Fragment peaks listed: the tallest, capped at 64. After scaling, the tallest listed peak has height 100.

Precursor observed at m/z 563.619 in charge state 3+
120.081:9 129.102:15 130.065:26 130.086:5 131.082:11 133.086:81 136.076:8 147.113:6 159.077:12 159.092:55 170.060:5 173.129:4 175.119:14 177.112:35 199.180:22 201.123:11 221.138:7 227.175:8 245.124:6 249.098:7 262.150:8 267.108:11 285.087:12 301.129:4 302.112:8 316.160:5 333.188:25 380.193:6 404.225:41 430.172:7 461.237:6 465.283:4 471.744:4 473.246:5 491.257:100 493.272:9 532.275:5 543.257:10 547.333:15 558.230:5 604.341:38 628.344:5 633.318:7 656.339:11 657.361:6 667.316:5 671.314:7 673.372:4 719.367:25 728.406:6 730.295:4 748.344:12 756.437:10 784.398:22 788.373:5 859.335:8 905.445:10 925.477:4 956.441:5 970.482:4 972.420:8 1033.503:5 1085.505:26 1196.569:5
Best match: ILEHYQWDLSAASR (very strong, 99%)
PTMs: none | Elemental formula: C76H113N21O23 | Explained intensity: 64% | From protein: Non-receptor tyrosine-protein kinase TNK1 (TNK1, Q13470) | Protein positions: 647-660 | Residues the ladder does not order: none
Fragment assignments:
120.081 9 n/a
129.102 15 n/a
130.065 26 n/a
130.086 5 n/a
131.082 11 internal-SA-CO
133.086 81 n/a
136.076 8 imm Y
147.113 6 n/a
159.077 12 internal-SA
159.092 55 imm W
170.060 5 n/a
173.129 4 internal-LS-CO
175.119 14 y1
177.112 35 n/a
199.180 22 a2
201.123 11 internal-LS
221.138 7 n/a
227.175 8 b2
245.124 6 y2-NH3
249.098 7 internal-EH-H2O
262.150 8 y2
267.108 11 internal-EH
285.087 12 n/a
301.129 4 internal-HY
302.112 8 internal-WD
316.160 5 y3-NH3
333.188 25 y3
380.193 6 internal-LEH
404.225 41 y4
430.172 7 internal-EHY
461.237 6 n/a
465.283 4 a4
471.744 4 n/a
473.246 5 y5-H2O
491.257 100 y5
493.272 9 b4
532.275 5 n/a
543.257 10 b8 2+
547.333 15 n/a
558.230 5 internal-EHYQ
604.341 38 y6
628.344 5 a5
633.318 7 n/a
656.339 11 b5
657.361 6 n/a
667.316 5 y11 2+
671.314 7 n/a
673.372 4 n/a
719.367 25 y7
728.406 6 n/a
730.295 4 n/a
748.344 12 n/a
756.437 10 n/a
784.398 22 b6
788.373 5 y13 2+
859.335 8 n/a
905.445 10 y8
925.477 4 n/a
956.441 5 n/a
970.482 4 b7
972.420 8 n/a
1033.503 5 y9
1085.505 26 b8
1196.569 5 y10
Likely also present: GPIKFNVWDTAGQEK, charge 3, m/z 563.95; its peaks: 147.113 [y1], 461.237 [y4], 532.275 [y5], 633.318 [y6], 748.344 [y7], 756.437 [b7]

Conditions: The study covers Homo sapiens and Mus musculus. The digestion used trypsin. Spectra were acquired on Q Exactive.